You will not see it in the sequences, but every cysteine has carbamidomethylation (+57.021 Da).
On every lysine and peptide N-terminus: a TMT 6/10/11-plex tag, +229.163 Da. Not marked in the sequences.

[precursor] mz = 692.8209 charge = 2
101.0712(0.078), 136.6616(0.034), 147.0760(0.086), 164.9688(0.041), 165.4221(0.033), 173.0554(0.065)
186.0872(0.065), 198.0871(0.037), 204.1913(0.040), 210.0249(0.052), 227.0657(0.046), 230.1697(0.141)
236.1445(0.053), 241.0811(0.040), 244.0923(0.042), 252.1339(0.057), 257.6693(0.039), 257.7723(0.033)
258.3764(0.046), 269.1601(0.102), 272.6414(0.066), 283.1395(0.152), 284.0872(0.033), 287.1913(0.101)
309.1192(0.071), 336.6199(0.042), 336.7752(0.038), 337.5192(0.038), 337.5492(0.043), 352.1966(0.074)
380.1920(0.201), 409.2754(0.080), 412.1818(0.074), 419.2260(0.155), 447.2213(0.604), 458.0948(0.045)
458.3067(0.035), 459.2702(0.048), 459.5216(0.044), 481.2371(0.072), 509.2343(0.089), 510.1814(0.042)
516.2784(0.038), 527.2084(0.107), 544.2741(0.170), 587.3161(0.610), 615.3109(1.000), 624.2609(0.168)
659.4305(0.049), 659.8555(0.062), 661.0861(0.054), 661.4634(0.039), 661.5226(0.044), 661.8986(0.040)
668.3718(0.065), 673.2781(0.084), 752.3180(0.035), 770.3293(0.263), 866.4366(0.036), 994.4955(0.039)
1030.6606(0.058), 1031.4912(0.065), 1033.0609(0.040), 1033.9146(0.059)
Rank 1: GCPAPPGQEDGA
Match probability: 0.99
Modifications: only the fixed ones | Elemental formula: C54[13C]4H90N15[15N]O21S | Theoretical neutral mass: 1383.6292 Da | Mass error: -1.4 ppm | Explained intensity: 70% | Bond coverage: 8 of 11 | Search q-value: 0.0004 | Protein: Tyrosine-protein kinase receptor UFO (Axl, Q00993) | Location: 877-888 | Species: Mus musculus
Ion assignments: Imm-Q (101.0712) | y2 (147.0760) | int DG (173.0554) | int GQ (186.0872) | cleaved tag (230.1697) | y3-H2O (244.0923) | int PPG (252.1339) | int PGQ (283.1395) | b1 (287.1913) | int PPGQ (380.1920) | int PGQE (412.1818) | a2 (419.2260) | b2 (447.2213) | int PPGQE (509.2343) | a3 (516.2784) | int PGQED (527.2084) | b3 (544.2741) | a4 (587.3161) | b4 (615.3109) | int PPGQED (624.2609) | y7 (673.2781) | y8-H2O (752.3180) | y8 (770.3293) | b7 (866.4366) | b8 (994.4955)

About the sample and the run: Species: Mus musculus. Experimental condition: material: primary lung fibroblasts; tmt channels: control, hypoosmotic, hyperosmotic, low temperature, high temperature (duplicates) mixed in one run. Digestion of the proteins employed trypsin. Acquisition: HCD on Q Exactive.